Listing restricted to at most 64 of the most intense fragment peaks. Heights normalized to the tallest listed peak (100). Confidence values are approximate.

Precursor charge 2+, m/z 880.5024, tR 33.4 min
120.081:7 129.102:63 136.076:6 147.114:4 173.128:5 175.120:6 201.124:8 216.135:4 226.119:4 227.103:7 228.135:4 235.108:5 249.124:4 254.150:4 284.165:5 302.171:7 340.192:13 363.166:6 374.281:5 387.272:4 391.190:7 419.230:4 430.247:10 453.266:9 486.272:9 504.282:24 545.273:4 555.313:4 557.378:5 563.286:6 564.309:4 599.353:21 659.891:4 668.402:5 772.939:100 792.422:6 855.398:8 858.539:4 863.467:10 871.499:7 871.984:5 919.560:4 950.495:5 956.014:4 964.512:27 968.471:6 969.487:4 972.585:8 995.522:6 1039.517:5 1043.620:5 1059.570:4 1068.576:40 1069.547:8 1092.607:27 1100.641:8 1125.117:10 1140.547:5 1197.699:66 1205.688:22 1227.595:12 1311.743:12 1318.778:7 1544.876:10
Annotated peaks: imm. F = 120.081; y1 = 175.120; b2 = 216.135; b5 = 555.313; y4 = 564.309; y11(2+) = 659.891; b6 = 668.402; y13(2+) = 772.939; y6 = 792.422; y7 = 863.467; p-18(2+) = 871.499; p-17(2+) = 871.984; y8 = 964.512; y9 = 1092.607; y10 = 1205.688; y11 = 1318.778; y13 = 1544.876
Candidate: SKPEIIKTAVEEFIR (confidence 99%)
Monoisotopic mass: 1758.9880 Da
Mass error: +1.3 ppm
Matched intensity: 35%
Bonds covered: 9 of 14
Source protein: Linalool 8-monooxygenase (Celly_2485, F0RI21)
Protein positions: 248-262
Precursor neutral mass: 1758.990 Da
Probably co-isolated: TVTFNPGANTTVGIVIR, charge 2, m/z 880.49; its peaks: b2 = 201.124; b3 = 302.171; y3 = 387.272; y5 = 557.378; b5 = 563.286; y8 = 858.539; y9 = 972.585; y10 = 1043.620; y11 = 1100.641; y12 = 1197.699; y13 = 1311.743

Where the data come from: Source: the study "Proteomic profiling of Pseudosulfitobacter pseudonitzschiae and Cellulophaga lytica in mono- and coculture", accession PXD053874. The study covers Cellulophaga lytica and Pseudosulfitobacter pseudonitzschiae. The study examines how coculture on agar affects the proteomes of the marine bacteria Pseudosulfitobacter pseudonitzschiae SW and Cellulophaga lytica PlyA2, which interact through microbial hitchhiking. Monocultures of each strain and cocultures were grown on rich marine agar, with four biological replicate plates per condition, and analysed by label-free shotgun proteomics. Sample details: material: cells from agar colonies; medium: RMAR agar (1.2% agar). Proteins were cut into peptides with trypsin. Note that the data were acquired on Orbitrap Exploris 480 with HCD fragmentation.